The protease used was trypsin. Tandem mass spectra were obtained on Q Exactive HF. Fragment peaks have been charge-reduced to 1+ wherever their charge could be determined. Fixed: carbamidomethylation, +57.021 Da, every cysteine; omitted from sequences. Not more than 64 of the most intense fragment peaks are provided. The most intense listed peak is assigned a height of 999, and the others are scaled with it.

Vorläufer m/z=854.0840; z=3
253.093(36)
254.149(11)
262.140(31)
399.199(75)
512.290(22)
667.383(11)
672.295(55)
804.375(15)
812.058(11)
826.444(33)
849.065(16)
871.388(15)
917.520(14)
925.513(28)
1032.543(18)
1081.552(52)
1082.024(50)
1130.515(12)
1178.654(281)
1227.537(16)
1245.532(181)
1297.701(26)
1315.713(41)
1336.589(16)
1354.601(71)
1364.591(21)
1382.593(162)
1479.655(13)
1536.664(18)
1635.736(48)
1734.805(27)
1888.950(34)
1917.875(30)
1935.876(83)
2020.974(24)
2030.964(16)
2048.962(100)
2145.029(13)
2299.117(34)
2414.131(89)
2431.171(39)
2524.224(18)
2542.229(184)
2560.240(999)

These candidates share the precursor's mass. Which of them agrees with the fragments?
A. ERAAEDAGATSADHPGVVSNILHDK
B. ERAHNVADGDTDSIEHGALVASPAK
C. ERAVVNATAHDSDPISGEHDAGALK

Option A: ERAAEDAGATSADHPGVVSNILHDK. The matched b and y ions number 20 for A, 2 for B and 2 for C.

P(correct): 0.99
Ions assigned:
internal-DH	253.093
internal-PGV	254.149
y2	262.140
y3	399.199
b6	672.295
y7	826.444
b9	871.388
y8	925.513
b12	1130.515
y11	1178.654
b13	1245.532
y12-H2O	1297.701
y12	1315.713
a14	1354.601
b14-H2O	1364.591
b14	1382.593
b15	1479.655
b16	1536.664
b17	1635.736
b18	1734.805
y19	1888.950
b20-H2O	1917.875
b20	1935.876
a21	2020.974
b21-H2O	2030.964
b21	2048.962
b22-NH3	2145.029
b23	2299.117
b24	2414.131
prec	2560.240